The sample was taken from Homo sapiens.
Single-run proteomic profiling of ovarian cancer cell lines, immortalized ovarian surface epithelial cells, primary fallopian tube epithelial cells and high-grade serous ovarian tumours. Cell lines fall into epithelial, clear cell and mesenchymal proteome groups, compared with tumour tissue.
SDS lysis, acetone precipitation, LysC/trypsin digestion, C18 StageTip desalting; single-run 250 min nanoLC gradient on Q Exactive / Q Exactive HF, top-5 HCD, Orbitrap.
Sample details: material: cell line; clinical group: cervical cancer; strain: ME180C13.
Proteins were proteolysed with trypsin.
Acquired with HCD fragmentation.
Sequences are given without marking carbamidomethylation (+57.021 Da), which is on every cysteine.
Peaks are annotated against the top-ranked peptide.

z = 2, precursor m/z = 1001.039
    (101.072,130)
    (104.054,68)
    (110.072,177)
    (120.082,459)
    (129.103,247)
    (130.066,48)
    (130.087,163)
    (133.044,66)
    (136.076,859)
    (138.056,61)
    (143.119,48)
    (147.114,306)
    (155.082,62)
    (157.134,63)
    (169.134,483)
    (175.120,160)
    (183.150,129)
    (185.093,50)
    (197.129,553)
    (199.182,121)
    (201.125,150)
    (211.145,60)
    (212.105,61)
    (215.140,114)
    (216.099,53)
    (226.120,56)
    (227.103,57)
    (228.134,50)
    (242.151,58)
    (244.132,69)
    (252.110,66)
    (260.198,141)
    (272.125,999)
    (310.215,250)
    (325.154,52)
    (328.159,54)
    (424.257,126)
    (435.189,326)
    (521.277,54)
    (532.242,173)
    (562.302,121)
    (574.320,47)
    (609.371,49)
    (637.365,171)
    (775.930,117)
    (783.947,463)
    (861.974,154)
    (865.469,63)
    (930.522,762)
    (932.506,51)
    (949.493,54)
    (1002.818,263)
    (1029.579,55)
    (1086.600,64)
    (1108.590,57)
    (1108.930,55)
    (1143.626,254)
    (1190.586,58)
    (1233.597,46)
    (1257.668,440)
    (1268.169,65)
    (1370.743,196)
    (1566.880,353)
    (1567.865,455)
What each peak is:
y1 147.114
y2 260.198
y8 930.522
y9 1029.579
y10 1086.600
y11 1143.626
y12 1257.668
y13 1370.743
y15 1566.880
y15^2 783.947
y16^2 865.469
b2 272.125
b3 435.189
b4 532.242
y1-18 129.103
y1-17 130.087
a2 244.132
int. PV-28 169.134
int. PV 197.129
int. PE 227.103
int. IN 228.134
int. PVI 310.215
int. PVIN 424.257
imm(Y) 136.076
Putative peptide: [+43.0058]-DLYPVINGGVPETTELLK
Assignment confidence: 0.99
Molecular formula: C90H145N21O30
Calculated monoisotopic mass: 2000.0466 Da
Explained intensity: 64%
Bond coverage: 11 of 17
Organism: Homo sapiens
Measured neutral mass: 2000.063 Da